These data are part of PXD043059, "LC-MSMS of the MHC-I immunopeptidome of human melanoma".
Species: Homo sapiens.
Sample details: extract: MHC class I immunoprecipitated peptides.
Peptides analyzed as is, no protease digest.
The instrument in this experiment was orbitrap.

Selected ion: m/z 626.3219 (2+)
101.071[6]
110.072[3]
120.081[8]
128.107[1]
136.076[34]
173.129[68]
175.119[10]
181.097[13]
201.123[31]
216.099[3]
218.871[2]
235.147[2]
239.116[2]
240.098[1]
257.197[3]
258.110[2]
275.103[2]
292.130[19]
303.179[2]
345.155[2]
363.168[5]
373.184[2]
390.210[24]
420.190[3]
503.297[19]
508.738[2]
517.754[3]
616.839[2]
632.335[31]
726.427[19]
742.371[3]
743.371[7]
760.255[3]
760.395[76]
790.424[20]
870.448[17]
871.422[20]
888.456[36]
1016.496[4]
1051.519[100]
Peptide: TVYQQEISQR, confident
Mods: none
Formula: C53H86N16O19
Monoisotopic mass: 1250.6255 Da
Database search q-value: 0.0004
Source protein: Vacuolar protein sorting-associated protein 54 (VPS54, Q9P1Q0)
Protein's organism: Homo sapiens
Precursor neutral mass: 1250.629 Da
Order taken from the database: T1-V2
Interpreted peaks: 101.071 immonium Q, 136.076 immonium Y, 173.129 a2, 175.119 y1, 201.123 b2, 216.099 int SQ, 240.098 int QE-H2O, 258.110 int QE, 292.130 int YQ, 303.179 y2, 373.184 y3-NH3, 390.210 y3, 420.190 int YQQ, 503.297 y4, 517.754 y8-NH3^2, 632.335 y5, 743.371 y6-NH3, 760.395 y6, 870.448 y7-H2O, 871.422 y7-NH3, 888.456 y7, 1051.519 y8